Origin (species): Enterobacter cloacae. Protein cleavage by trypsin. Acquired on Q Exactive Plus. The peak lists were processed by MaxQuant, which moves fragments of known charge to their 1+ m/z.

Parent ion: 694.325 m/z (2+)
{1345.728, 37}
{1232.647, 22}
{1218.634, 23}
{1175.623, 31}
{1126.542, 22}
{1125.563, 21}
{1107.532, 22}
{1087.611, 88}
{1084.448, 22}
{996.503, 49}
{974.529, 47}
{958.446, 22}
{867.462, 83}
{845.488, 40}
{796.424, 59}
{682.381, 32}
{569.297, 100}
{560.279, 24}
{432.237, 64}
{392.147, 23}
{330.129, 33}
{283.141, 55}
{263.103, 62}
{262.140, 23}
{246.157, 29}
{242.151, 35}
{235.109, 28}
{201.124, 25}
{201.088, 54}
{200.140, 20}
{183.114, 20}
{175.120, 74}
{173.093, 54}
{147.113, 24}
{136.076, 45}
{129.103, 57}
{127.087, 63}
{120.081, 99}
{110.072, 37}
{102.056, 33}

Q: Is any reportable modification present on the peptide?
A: Negative.

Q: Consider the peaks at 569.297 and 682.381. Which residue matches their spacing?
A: Observed 113.084, residue mass 113.084, matched to leucine or isoleucine (L/I).

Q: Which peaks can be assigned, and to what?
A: 175.12: y(1), 246.16: y(2), 432.24: y(3), 569.30: y(4), 682.38: y(5), 796.42: y(6), 867.46: y(7), 996.50: y(8), 263.10: b(2), 392.15: b(3), 1107.53: y(9)-H2O, 235.11: a(2), 173.09: internal EA-CO, 201.09: internal EA, 330.13: internal EEA, 102.06: E immonium, 110.07: H immonium, 120.08: F immonium

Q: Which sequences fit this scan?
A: FDEEANIHWAR
Est. probability: 0.99

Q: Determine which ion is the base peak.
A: The identity of the m/z 569.297 peak is y(4): the last 4 residues (HWAR), charge 1+.

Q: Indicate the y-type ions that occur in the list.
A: y1, y2, y3, y4, y5, y6, y7 and y8.

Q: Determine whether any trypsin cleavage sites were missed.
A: No.

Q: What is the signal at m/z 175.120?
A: The ion observed at m/z 175.120 is y(1). It represents the last residue (R), charge 1+.